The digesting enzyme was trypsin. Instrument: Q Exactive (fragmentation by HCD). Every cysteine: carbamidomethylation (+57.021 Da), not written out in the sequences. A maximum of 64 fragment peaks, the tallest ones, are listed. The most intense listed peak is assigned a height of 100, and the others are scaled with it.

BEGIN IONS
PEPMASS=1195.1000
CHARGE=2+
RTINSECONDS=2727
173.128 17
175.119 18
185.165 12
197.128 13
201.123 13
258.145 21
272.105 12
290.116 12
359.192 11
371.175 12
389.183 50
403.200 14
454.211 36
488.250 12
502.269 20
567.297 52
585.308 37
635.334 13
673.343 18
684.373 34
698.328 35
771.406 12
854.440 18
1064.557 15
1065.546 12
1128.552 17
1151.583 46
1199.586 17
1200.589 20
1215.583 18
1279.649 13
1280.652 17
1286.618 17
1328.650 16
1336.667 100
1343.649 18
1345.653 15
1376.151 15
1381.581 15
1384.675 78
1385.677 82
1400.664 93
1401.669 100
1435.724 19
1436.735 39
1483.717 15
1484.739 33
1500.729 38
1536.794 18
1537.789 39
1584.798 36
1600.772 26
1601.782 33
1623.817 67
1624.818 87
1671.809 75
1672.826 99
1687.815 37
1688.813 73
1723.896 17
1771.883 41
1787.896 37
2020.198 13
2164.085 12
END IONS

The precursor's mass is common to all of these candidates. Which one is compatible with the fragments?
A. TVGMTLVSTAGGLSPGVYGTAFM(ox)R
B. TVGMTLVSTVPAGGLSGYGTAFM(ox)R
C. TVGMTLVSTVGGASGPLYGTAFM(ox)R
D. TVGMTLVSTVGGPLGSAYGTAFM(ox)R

C, namely TVGMTLVSTVGGASGPLYGTAFM(ox)R.

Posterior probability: 95%
Marked peaks: a2 at 173.128, y1 at 175.119, b2 at 201.123, b3 at 258.145, internal GMT-H2O at 272.105, internal GMT at 290.116, b4-H2O at 371.175, b4 at 389.183, internal GMTL at 403.200, b6-H2O at 585.308, b7-H2O at 684.373, y6 at 698.328, b8-H2O at 771.406, y10-CH4SO at 1064.557, y10 at 1128.552, y11-CH4SO at 1151.583, y11 at 1215.583, y13-CH4SO at 1279.649, y13-CH4SO 13C at 1280.652, y12 at 1286.618, y14-CH4SO at 1336.667, y13 at 1343.649, y14 at 1400.664, y14 13C at 1401.669, y15-CH4SO at 1435.724, y16 at 1600.772, y16 13C at 1601.782, y17-CH4SO at 1623.817, y17-CH4SO 13C at 1624.818, y17 at 1687.815, y17 13C at 1688.813